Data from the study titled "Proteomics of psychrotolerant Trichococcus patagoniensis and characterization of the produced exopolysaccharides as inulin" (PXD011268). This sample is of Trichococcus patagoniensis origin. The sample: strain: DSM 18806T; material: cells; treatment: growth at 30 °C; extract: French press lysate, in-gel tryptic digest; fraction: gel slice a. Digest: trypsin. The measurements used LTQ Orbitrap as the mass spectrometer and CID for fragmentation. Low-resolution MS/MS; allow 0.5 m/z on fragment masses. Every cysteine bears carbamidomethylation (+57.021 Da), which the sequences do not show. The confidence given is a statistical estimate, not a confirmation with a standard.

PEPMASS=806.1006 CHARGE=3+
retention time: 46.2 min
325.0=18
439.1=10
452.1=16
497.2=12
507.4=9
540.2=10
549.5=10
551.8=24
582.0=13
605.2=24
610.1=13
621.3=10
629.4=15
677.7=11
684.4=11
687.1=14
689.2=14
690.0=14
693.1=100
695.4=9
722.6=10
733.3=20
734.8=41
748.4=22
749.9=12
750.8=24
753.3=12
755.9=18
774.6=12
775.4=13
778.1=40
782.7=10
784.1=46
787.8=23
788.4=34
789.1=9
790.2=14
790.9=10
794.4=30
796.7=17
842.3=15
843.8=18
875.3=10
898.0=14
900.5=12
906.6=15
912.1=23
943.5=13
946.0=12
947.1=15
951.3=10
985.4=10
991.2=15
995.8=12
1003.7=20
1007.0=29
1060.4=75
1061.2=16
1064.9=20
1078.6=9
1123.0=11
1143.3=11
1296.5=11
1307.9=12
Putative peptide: ISQYIQGQIQNNLEGITVELR
Match confidence: fairly confident, 90%
Chemical formula: C105H174N30O35
Calculated mass: 2415.2758 Da
Precursor mass error: +1.7 ppm
Explained intensity: 25%
Bonds covered: 10 of 20
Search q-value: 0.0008
Source protein: Peptide/nickel transport system substrate-binding protein/oligopeptide transport system substrate-binding protein (C8U37_10839, A0A2T5IKX0)
Taxon: Trichococcus patagoniensis
Order not fixed by the main ion series: I1-I5, N11-L13, E14-G15, I16-T17, V18-E19, L20-R21
Peaks accounted for:
y11++: 629.4
y12++: 693.1
y13++: 749.9
y15++: 842.3
y16++: 906.6
b5: 605.2
b6: 733.3
b7: 790.2
b13++: 750.8
b15++: 843.8
b17++: 951.3
b19++: 1064.9
b16++ or b8-H2O: 900.5